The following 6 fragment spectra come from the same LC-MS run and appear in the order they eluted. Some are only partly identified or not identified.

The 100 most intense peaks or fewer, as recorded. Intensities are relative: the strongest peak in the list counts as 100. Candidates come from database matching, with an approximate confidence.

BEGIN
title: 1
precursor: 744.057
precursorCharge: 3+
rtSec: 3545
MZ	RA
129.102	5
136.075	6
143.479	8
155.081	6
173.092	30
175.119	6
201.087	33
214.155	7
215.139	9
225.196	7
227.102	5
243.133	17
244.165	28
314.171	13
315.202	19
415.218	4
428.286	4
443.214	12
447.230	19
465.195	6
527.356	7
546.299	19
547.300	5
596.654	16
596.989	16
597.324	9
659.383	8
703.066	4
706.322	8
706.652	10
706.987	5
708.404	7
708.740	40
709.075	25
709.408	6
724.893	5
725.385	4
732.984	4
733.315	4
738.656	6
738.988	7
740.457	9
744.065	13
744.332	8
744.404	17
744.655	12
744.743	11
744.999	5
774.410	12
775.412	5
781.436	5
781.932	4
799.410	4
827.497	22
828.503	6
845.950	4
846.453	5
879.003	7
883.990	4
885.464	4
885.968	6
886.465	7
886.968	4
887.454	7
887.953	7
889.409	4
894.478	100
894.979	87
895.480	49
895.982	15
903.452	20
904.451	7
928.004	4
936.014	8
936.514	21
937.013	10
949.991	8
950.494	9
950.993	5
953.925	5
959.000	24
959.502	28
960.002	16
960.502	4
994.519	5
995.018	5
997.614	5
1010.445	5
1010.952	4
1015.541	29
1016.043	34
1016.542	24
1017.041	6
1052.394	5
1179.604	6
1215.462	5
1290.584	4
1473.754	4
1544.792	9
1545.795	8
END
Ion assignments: 244.165 y(2), 315.202 y(3), 428.286 y(4), 527.356 y(5), 827.497 y(8), 724.893 y(14)²⁺, 781.436 y(15)²⁺, 845.950 y(16)²⁺, 894.478 y(17)²⁺, 959.000 y(18)²⁺, 1015.541 y(19)²⁺, 201.087 b(2), 314.171 b(3), 443.214 b(4), 1290.584 b(12), 129.102 y(1)-H2O, 885.464 y(17)-H2O²⁺, 885.968 y(17)-NH3²⁺, 949.991 y(18)-H2O²⁺, 173.092 a(2), 415.218 a(4), 215.139 internal-EI-CO, 227.102 internal-EP, 243.133 internal-EI, 781.932 y(15)²⁺ M+1, 828.503 y(8) M+1, 846.453 y(16)²⁺ M+1, 886.465 y(17)-NH3²⁺ M+1, 886.968 y(17)-NH3²⁺ M+2, 894.979 y(17)²⁺ M+1, 895.480 y(17)²⁺ M+2, 895.982 y(17)²⁺ M+3, 950.494 y(18)-H2O²⁺ M+1, 950.993 y(18)-H2O²⁺ M+2, 959.502 y(18)²⁺ M+1, 960.002 y(18)²⁺ M+2, 960.502 y(18)²⁺ M+3, 1016.043 y(19)²⁺ M+1, 1016.542 y(19)²⁺ M+2, 1017.041 y(19)²⁺ M+3
Hits:
#1 AEIEPEIDLSNGLSNVVIAPK, carrying a sodium ion in place of a proton (+21.982 Da) at an undetermined site (high, 90%)
Taxon: Caenorhabditis elegans

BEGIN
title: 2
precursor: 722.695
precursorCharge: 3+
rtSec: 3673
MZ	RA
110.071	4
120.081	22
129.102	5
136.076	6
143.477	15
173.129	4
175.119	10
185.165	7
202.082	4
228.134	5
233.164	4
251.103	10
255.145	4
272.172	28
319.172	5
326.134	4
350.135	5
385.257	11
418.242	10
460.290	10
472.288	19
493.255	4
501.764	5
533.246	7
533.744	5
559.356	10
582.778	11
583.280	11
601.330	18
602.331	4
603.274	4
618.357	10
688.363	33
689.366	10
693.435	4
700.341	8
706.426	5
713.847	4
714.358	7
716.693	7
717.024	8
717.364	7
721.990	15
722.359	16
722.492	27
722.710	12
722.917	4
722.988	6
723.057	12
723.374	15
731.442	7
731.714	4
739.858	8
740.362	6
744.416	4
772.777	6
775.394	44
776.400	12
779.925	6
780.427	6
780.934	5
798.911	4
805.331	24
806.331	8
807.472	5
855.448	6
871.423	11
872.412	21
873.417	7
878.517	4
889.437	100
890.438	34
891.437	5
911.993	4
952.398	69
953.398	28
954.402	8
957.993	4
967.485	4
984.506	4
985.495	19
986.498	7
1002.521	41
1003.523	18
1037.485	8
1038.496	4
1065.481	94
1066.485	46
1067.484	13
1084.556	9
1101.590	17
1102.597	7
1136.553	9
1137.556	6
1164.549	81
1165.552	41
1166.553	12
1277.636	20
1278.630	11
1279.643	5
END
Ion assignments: 175.119 y(1), 272.172 y(2), 385.257 y(3), 472.288 y(4), 601.330 y(5), 688.363 y(6), 775.394 y(7), 889.437 y(8), 1002.521 y(9), 501.764 y(9)²⁺, 1101.590 y(10), 603.274 b(4), 805.331 b(6), 952.398 b(7), 1065.481 b(8), 533.246 b(8)²⁺, 1164.549 b(9), 582.778 b(9)²⁺, 1277.636 b(10), 739.858 b(12)²⁺, 255.145 y(2)-NH3, 228.134 y(4)-NH3²⁺, 871.423 y(8)-H2O, 872.412 y(8)-NH3, 984.506 y(9)-H2O, 985.495 y(9)-NH3, 493.255 y(9)-NH3²⁺, 1084.556 y(10)-NH3, 1037.485 a(8), 1136.553 a(9), 716.693 p-H2O³⁺, 202.082 internal-NS, 350.135 internal-SDF, 120.081 F immonium, 533.744 b(8)²⁺ M+1, 583.280 b(9)²⁺ M+1, 602.331 y(5) M+1, 689.366 y(6) M+1, 717.024 p-H2O³⁺ M+1, 717.364 p-H2O³⁺ M+2, 740.362 b(12)²⁺ M+1, 776.400 y(7) M+1, 806.331 b(6) M+1, 873.417 y(8)-NH3 M+1, 890.438 y(8) M+1, 891.437 y(8) M+2, 953.398 b(7) M+1, 954.402 b(7) M+2, 986.498 y(9)-NH3 M+1, 1003.523 y(9) M+1, 1038.496 a(8) M+1, 1066.485 b(8) M+1, 1067.484 b(8) M+2, 1102.597 y(10) M+1, 1137.556 a(9) M+1, 1165.552 b(9) M+1, 1166.553 b(9) M+2, 1278.630 b(10) M+1, 1279.643 b(10) M+2
Hits:
#1 [+26.0157]-RSWM[+15.9949]SDFIVLNSSESLPR (very low, 35%)
#2 something unlisted (moderate, 65%)

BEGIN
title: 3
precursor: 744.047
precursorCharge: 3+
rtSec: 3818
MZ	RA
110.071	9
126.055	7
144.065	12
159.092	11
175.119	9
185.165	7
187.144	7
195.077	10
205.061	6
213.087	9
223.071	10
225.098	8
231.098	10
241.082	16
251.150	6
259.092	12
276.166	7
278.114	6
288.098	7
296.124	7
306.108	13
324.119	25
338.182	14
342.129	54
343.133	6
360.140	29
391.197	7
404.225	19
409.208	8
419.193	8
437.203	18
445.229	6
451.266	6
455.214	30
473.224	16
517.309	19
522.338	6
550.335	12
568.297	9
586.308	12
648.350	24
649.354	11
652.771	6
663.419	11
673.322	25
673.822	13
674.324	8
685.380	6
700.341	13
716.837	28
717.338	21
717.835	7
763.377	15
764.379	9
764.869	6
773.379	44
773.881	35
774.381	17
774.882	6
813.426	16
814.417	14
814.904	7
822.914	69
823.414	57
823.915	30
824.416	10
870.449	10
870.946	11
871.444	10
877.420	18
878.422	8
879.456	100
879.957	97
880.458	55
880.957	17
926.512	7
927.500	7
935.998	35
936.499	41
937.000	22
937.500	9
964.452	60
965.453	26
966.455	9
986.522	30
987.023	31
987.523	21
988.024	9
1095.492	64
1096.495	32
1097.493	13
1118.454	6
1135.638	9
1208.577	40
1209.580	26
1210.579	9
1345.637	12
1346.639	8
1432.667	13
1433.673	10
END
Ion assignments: 175.119 y(1), 276.166 y(2), 404.225 y(3), 517.309 y(4), 648.350 y(5), 763.377 y(6), 877.420 y(7), 964.452 y(8), 1095.492 y(9), 1208.577 y(10), 1345.637 y(11), 673.322 y(11)²⁺, 1432.667 y(12), 716.837 y(12)²⁺, 773.379 y(13)²⁺, 822.914 y(14)²⁺, 879.456 y(15)²⁺, 935.998 y(16)²⁺, 986.522 y(17)²⁺, 259.092 b(2), 360.140 b(3), 473.224 b(4), 586.308 b(5), 685.380 b(6), 1135.638 b(10), 764.869 y(13)-NH3²⁺, 870.449 y(15)-H2O²⁺, 241.082 b(2)-H2O, 342.129 b(3)-H2O, 455.214 b(4)-H2O, 568.297 b(5)-H2O, 144.065 a(1), 231.098 a(2), 445.229 a(4), 225.098 internal-SH, 251.150 internal-HL, 338.182 internal-LSH, 451.266 internal-LSHL, 110.071 H immonium, 343.133 b(3)-H2O M+1, 649.354 y(5) M+1, 673.822 y(11)²⁺ M+1, 674.324 y(11)²⁺ M+2, 717.338 y(12)²⁺ M+1, 717.835 y(12)²⁺ M+2, 764.379 y(6) M+1, 773.881 y(13)²⁺ M+1, 774.381 y(13)²⁺ M+2, 774.882 y(13)²⁺ M+3, 823.414 y(14)²⁺ M+1, 823.915 y(14)²⁺ M+2, 824.416 y(14)²⁺ M+3, 870.946 y(15)-H2O²⁺ M+1, 871.444 y(15)-H2O²⁺ M+2, 878.422 y(7) M+1, 879.957 y(15)²⁺ M+1, 880.458 y(15)²⁺ M+2, 880.957 y(15)²⁺ M+3, 936.499 y(16)²⁺ M+1, 937.000 y(16)²⁺ M+2, 937.500 y(16)²⁺ M+3, 965.453 y(8) M+1, 966.455 y(8) M+2, 987.023 y(17)²⁺ M+1, 987.523 y(17)²⁺ M+2, 988.024 y(17)²⁺ M+3, 1096.495 y(9) M+1, 1097.493 y(9) M+2, 1209.580 y(10) M+1, 1210.579 y(10) M+2, 1346.639 y(11) M+1, 1433.673 y(12) M+1
Hits:
#1 [+42.0106]-ESTILVLSHLMSNDMIQTR (moderate, 80%)
#2 something unlisted (very low, 20%)

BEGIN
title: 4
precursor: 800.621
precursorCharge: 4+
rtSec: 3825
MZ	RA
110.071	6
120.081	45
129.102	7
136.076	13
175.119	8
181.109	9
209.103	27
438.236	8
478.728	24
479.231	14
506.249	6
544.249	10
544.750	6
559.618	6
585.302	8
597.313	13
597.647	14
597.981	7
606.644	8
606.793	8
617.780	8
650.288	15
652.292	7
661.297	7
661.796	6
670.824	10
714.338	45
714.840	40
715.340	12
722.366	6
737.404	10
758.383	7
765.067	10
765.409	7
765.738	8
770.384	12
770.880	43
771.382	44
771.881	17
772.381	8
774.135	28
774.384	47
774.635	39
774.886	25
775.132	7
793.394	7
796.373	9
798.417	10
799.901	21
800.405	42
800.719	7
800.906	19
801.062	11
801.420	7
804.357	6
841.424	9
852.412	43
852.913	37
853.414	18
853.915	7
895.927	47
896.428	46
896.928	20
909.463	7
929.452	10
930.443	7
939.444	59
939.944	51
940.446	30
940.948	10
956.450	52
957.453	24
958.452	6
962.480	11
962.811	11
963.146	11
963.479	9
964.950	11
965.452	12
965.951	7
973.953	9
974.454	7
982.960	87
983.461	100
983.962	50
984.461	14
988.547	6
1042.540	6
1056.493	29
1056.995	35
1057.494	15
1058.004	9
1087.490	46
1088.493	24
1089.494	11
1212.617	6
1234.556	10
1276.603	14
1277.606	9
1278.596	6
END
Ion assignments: 175.119 y(1), 737.404 y(6), 606.793 y(10)²⁺, 670.824 y(11)²⁺, 714.338 y(12)²⁺, 770.880 y(13)²⁺, 852.412 y(14)²⁺, 895.927 y(15)²⁺, 939.444 y(16)²⁺, 982.960 y(17)²⁺, 1056.493 y(18)²⁺, 770.384 b(7), 841.424 b(8), 956.450 b(9), 478.728 b(9)²⁺, 1087.490 b(10), 544.249 b(10)²⁺, 1234.556 b(11), 617.780 b(11)²⁺, 661.297 b(12)²⁺, 930.443 y(16)-H2O²⁺, 973.953 y(17)-H2O²⁺, 652.292 b(12)-H2O²⁺, 181.109 internal-HA-CO, 209.103 internal-HA, 110.071 H immonium, 120.081 F immonium, 136.076 Y immonium, 479.231 b(9)²⁺ M+1, 544.750 b(10)²⁺ M+1, 661.796 b(12)²⁺ M+1, 714.840 y(12)²⁺ M+1, 715.340 y(12)²⁺ M+2, 771.382 y(13)²⁺ M+1, 771.881 y(13)²⁺ M+2, 772.381 y(13)²⁺ M+3, 852.913 y(14)²⁺ M+1, 853.414 y(14)²⁺ M+2, 853.915 y(14)²⁺ M+3, 896.428 y(15)²⁺ M+1, 896.928 y(15)²⁺ M+2, 939.944 y(16)²⁺ M+1, 940.446 y(16)²⁺ M+2, 940.948 y(16)²⁺ M+3, 957.453 b(9) M+1, 958.452 b(9) M+2, 974.454 y(17)-H2O²⁺ M+1, 983.461 y(17)²⁺ M+1, 983.962 y(17)²⁺ M+2, 984.461 y(17)²⁺ M+3, 1056.995 y(18)²⁺ M+1, 1057.494 y(18)²⁺ M+2, 1058.004 y(18)²⁺ M+3, 1088.493 b(10) M+1, 1089.494 b(10) M+2
Hits:
#1 M[+15.9949]STLHALADMFSSSYLSQSLC[+57.0215]DTFASRR picked at isotope +1 (high, 95%)
Molecular formula: C135H212N38O46S3
Cleavages seen: 14 of 27
Taxon: Caenorhabditis elegans

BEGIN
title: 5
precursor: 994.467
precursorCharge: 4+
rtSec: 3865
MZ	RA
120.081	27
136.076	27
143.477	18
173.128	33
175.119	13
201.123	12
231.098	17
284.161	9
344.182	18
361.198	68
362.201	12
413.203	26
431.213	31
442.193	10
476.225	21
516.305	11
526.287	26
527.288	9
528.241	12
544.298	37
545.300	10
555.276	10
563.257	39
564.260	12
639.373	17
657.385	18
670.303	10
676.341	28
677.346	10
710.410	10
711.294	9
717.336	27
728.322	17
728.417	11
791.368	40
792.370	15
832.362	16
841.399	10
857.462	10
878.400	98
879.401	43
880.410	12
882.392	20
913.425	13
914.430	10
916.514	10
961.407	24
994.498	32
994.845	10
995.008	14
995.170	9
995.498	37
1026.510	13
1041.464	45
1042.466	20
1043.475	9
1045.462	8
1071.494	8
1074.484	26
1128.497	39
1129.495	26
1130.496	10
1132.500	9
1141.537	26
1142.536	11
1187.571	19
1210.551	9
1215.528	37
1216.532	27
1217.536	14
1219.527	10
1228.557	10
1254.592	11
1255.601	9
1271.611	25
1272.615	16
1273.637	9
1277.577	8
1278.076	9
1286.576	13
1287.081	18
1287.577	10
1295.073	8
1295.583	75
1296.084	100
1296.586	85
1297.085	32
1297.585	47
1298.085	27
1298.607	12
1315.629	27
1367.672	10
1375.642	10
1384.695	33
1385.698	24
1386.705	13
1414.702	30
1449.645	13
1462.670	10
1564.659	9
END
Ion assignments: 175.119 y(1), 361.198 y(2), 476.225 y(3), 563.257 y(4), 676.341 y(5), 791.368 y(6), 878.400 y(7), 1041.464 y(8), 1128.497 y(9), 1215.528 y(10), 1564.659 y(13), 1295.583 y(22)²⁺, 201.123 b(2), 431.213 b(4), 544.298 b(5), 657.385 b(6), 728.417 b(7), 857.462 b(8), 1271.611 b(12), 1384.695 b(13), 1286.576 y(22)-H2O²⁺, 284.161 b(3)-H2O, 413.203 b(4)-H2O, 526.287 b(5)-H2O, 639.373 b(6)-H2O, 710.410 b(7)-H2O, 1254.592 b(12)-NH3, 1367.672 b(13)-NH3, 173.128 a(2), 516.305 a(5), 231.098 internal-TE, 344.182 internal-ITE, 442.193 internal-PSEQ, 555.276 internal-PSEQI, 670.303 internal-PSEQID, 120.081 F immonium, 136.076 Y immonium, 362.201 y(2) M+1, 527.288 b(5)-H2O M+1, 545.300 b(5) M+1, 564.260 y(4) M+1, 677.346 y(5) M+1, 792.370 y(6) M+1, 879.401 y(7) M+1, 880.410 y(7) M+2, 1042.466 y(8) M+1, 1043.475 y(8) M+2, 1129.495 y(9) M+1, 1130.496 y(9) M+2, 1216.532 y(10) M+1, 1217.536 y(10) M+2, 1255.601 b(12)-NH3 M+1, 1272.615 b(12) M+1, 1287.081 y(22)-H2O²⁺ M+1, 1287.577 y(22)-H2O²⁺ M+2, 1296.084 y(22)²⁺ M+1, 1296.586 y(22)²⁺ M+2, 1297.085 y(22)²⁺ M+3, 1385.698 b(13) M+1, 1386.705 b(13) M+2
Hits:
#1 SITEIIAEADNNIPSEQIDKDIDSFSSYSDISDWR picked at isotope +1 (high, 90%)
Molecular formula: C171H261N43O66
Cleavages seen: 19 of 34
Taxon: Caenorhabditis elegans

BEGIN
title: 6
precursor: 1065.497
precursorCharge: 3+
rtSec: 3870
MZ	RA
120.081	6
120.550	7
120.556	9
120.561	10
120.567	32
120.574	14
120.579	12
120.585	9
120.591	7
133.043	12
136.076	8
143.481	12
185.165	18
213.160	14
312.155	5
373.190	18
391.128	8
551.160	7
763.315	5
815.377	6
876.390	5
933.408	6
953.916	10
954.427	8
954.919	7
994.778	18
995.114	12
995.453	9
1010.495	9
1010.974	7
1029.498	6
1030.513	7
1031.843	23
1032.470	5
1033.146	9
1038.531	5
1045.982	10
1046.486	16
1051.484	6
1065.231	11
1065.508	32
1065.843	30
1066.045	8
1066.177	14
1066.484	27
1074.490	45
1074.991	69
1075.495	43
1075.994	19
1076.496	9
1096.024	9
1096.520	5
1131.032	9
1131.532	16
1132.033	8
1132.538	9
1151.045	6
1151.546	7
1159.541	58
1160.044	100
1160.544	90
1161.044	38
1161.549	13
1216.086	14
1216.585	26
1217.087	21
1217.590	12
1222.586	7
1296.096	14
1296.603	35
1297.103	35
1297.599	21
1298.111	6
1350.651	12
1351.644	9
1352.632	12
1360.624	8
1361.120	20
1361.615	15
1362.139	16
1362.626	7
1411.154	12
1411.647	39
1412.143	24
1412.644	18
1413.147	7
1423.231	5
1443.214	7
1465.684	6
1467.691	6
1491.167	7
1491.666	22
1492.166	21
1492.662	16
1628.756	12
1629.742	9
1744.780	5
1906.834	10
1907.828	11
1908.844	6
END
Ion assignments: 1222.586 y(10), 1350.651 y(11), 1465.684 y(12), 1628.756 y(13), 1906.834 y(15), 953.916 y(15)²⁺, 1045.982 y(17)²⁺, 1074.490 y(18)²⁺, 1131.032 y(19)²⁺, 1159.541 y(20)²⁺, 1216.086 y(21)²⁺, 1296.096 y(22)²⁺, 1360.624 y(23)²⁺, 1411.154 y(24)²⁺, 1491.167 y(25)²⁺, 213.160 b(2), 373.190 b(3), 763.315 b(6), 876.390 b(7), 933.408 b(8), 1046.486 b(9), 1151.045 y(20)-NH3²⁺, 185.165 a(2), 391.128 internal-C[+57.0215]TE, 551.160 internal-C[+57.0215]TEC[+57.0215], 133.043 C(cam) immonium, 136.076 Y immonium, 1074.991 y(18)²⁺ M+1, 1075.495 y(18)²⁺ M+2, 1075.994 y(18)²⁺ M+3, 1131.532 y(19)²⁺ M+1, 1132.033 y(19)²⁺ M+2, 1132.538 y(19)²⁺ M+3, 1151.546 y(20)-NH3²⁺ M+1, 1160.044 y(20)²⁺ M+1, 1160.544 y(20)²⁺ M+2, 1161.044 y(20)²⁺ M+3, 1216.585 y(21)²⁺ M+1, 1217.087 y(21)²⁺ M+2, 1217.590 y(21)²⁺ M+3, 1296.603 y(22)²⁺ M+1, 1297.103 y(22)²⁺ M+2, 1297.599 y(22)²⁺ M+3, 1351.644 y(11) M+1, 1361.120 y(23)²⁺ M+1, 1361.615 y(23)²⁺ M+2, 1411.647 y(24)²⁺ M+1, 1412.143 y(24)²⁺ M+2, 1412.644 y(24)²⁺ M+3, 1491.666 y(25)²⁺ M+1, 1492.166 y(25)²⁺ M+2, 1492.662 y(25)²⁺ M+3, 1907.828 y(15) M+1, 1908.844 y(15) M+2
Hits:
#1 VLC[+57.0215]TEC[+57.0215]IGIGAIYDYDQAENTLREMMK picked at isotope +1 (very high, 99%)
Molecular formula: C135H217N35O46S4
Cleavages seen: 14 of 26
Taxon: Caenorhabditis elegans

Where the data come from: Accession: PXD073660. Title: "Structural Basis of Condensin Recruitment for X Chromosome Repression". Sample organism: Caenorhabditis elegans. Recorded for this sample: treatment: BS3 cross-linking; dose: 0.5 mM BS3; extract: in-gel trypsin digest of cross-linked bands. The digest was prepared with trypsin. Instrument for these spectra: Orbitrap Ascend.